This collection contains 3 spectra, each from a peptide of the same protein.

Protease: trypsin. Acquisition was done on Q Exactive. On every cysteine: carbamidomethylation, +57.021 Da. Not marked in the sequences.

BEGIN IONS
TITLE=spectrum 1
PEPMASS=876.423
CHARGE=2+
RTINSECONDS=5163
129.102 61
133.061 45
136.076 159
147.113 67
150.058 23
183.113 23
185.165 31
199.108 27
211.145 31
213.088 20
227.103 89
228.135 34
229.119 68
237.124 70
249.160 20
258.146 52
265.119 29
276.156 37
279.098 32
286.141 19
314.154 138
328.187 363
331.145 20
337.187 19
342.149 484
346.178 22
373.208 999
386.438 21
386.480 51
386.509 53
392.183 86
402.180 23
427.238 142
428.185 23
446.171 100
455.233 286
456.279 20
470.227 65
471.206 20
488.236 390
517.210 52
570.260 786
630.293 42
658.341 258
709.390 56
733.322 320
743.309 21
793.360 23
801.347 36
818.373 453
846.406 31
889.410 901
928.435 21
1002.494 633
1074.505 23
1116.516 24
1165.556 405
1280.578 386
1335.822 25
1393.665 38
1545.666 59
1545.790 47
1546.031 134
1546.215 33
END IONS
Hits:
1) QMVLDYLACGIDPEK (near certain, 99%)
Explained peaks:
m/z 147.113: y_1
m/z 276.156: y_2
m/z 373.208: y_3
m/z 488.236: y_4
m/z 658.341: y_6
m/z 818.373: y_7
m/z 889.410: y_8
m/z 1002.494: y_9
m/z 1165.556: y_10
m/z 1280.578: y_11
m/z 1393.665: y_12
m/z 129.102: y_1-H2O
m/z 258.146: y_2-H2O
m/z 470.227: y_4-H2O
m/z 471.206: y_4-NH3
m/z 801.347: y_7-NH3
m/z 342.149: b_3-NH3
m/z 455.233: b_4-NH3
m/z 570.260: b_5-NH3
m/z 733.322: b_6-NH3
m/z 846.406: b_7-NH3
m/z 199.108: int(PE-CO)
m/z 213.088: int(DP)
m/z 227.103: int(PE)
m/z 229.119: int(LD)
m/z 279.098: int(DY)
m/z 286.141: int(GID)
m/z 328.187: int(VLD)
m/z 331.145: int(CGI)
m/z 392.183: int(LDY)
m/z 402.180: int(LACG)
m/z 446.171: int(CGID)
m/z 136.076: imm Y

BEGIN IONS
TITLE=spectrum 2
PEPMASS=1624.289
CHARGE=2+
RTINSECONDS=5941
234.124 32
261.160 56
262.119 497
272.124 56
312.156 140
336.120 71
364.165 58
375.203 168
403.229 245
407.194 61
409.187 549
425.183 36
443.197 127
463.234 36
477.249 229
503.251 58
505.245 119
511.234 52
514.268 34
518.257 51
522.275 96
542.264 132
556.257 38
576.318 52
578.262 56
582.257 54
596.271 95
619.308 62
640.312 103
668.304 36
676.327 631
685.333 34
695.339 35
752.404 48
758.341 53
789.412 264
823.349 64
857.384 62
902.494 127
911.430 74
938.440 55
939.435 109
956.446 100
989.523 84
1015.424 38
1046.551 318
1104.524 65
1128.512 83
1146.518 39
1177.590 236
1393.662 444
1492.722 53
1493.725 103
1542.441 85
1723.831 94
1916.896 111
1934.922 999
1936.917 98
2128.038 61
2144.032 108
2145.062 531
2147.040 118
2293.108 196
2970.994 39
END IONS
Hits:
1) FNFLYGDVFPIPDVMVSEMGSLIGTDGQAK (near certain, 99%)
Explained peaks:
m/z 403.229: y_4
m/z 518.257: y_5
m/z 619.308: y_6
m/z 676.327: y_7
m/z 789.412: y_8
m/z 902.494: y_9
m/z 989.523: y_10
m/z 1046.551: y_11
m/z 1177.590: y_12
m/z 1393.662: y_14
m/z 1492.722: y_15
m/z 1934.922: y_19
m/z 2145.062: y_21
m/z 1493.725: y_28++
m/z 262.119: b_2
m/z 409.187: b_3
m/z 522.275: b_4
m/z 685.333: b_5
m/z 857.384: b_7
m/z 956.446: b_8
m/z 1916.896: y_19-H2O
m/z 2128.038: y_21-NH3
m/z 505.245: b_4-NH3
m/z 668.304: b_5-NH3
m/z 938.440: b_8-H2O
m/z 939.435: b_8-NH3
m/z 234.124: a_2
m/z 261.160: int(FL)
m/z 272.124: int(GDV)
m/z 312.156: int(PDV)
m/z 336.120: int(YGD)
m/z 375.203: int(NFL)
m/z 443.197: int(PDVM)
m/z 542.264: int(PDVMV)

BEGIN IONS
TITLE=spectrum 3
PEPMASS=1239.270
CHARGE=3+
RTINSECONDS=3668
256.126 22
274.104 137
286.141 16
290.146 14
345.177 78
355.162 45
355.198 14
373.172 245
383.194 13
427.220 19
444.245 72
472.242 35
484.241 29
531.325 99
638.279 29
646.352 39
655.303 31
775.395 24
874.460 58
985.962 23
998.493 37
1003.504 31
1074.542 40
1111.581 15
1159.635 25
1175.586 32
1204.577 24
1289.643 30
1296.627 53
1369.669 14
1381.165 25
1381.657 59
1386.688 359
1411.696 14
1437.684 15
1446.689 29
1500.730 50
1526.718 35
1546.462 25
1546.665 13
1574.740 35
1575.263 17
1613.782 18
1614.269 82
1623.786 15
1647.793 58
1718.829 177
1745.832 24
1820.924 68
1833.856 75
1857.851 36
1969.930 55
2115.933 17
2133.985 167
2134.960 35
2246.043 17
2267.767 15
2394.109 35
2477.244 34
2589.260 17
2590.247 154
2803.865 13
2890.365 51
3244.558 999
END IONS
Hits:
1) VSADVPGTVEGNPVFIYHDAFNPNTAEVEDLKDR (near certain, 99%)
Explained peaks:
m/z 290.146: y_2
m/z 531.325: y_4
m/z 646.352: y_5
m/z 775.395: y_6
m/z 874.460: y_7
m/z 1003.504: y_8
m/z 1074.542: y_9
m/z 1175.586: y_10
m/z 1289.643: y_11
m/z 1386.688: y_12
m/z 1500.730: y_13
m/z 1647.793: y_14
m/z 1718.829: y_15
m/z 1833.856: y_16
m/z 985.962: y_17++
m/z 2133.985: y_18
m/z 2590.247: y_22
m/z 1381.165: y_24++
m/z 2890.365: y_25
m/z 3244.558: y_29
m/z 373.172: b_4
m/z 472.242: b_5
m/z 1369.669: y_12-NH3
m/z 1613.782: y_29-H2O++
m/z 1614.269: y_29-NH3++
m/z 355.162: b_4-H2O
m/z 1526.718: b_29-H2O++
m/z 345.177: a_4
m/z 444.245: a_5
m/z 274.104: int(SAD)
m/z 286.141: int(ADV)
m/z 355.198: int(VPGT)
m/z 383.194: int(ADVP)
m/z 484.241: int(PGTVE)
m/z 1381.657: y_24++ isotope

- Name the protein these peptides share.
  Tryptophan--tRNA ligase (trpS, A0A0B7GX31, Treponema phagedenis).

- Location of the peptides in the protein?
  QMVLDYLACGIDPEK (65-79), FNFLYGDVFPIPDVMVSEMGSLIGTDGQAK (168-197), VSADVPGTVEGNPVFIYHDAFNPNTAEVEDLKDR (229-262).

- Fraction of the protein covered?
  Sequence coverage: 79/344 residues, 23%.